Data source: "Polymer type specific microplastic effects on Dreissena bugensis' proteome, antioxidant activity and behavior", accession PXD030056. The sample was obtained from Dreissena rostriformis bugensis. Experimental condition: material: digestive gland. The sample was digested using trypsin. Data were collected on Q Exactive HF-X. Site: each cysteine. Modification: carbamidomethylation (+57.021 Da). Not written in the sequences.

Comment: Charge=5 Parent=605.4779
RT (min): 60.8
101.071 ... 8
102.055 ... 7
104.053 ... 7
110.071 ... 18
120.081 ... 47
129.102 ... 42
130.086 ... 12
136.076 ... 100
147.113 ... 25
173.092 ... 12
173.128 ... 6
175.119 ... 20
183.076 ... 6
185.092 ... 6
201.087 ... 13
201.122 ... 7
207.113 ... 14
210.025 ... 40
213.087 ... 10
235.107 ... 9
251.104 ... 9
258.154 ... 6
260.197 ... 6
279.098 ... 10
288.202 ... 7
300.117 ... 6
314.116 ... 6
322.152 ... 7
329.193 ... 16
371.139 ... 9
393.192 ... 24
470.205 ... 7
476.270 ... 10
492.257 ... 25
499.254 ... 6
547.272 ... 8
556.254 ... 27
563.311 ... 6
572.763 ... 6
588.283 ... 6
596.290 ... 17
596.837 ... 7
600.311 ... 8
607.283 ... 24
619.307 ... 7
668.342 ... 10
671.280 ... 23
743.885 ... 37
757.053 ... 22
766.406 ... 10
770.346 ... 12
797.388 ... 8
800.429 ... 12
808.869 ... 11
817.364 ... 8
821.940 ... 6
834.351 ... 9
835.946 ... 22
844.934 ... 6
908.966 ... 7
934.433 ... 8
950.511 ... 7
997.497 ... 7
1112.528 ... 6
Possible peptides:
1. EAMGVVQHHDGVSGTEKQEVAYDYAM(ox)R	0.90
PTMs: oxidation on M26; Calculated mass: 3022.3549 Da; Error: -0.6 ppm; Matched intensity: 43%; Backbone bonds with an ion: 9 of 26; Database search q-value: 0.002
Interpreted peaks:
Q immonium	101.071
a_1	102.055
M immonium	104.053
H immonium	110.071
Y immonium	136.076
a_2	173.092
y_1	175.119
b_2-H2O	183.076
b_2	201.087
y_2-CH4SO	258.154
b_3-H2O	314.116
y_2	322.152
y_3-CH4SO	329.193
b_4-H2O	371.139
y_3	393.192
b_5-H2O	470.205
y_4-CH4SO	492.257
y_4	556.254
b_17+++	588.283
y_5-CH4SO	607.283
y_5	671.280
y_20+++	770.346
y_6	834.351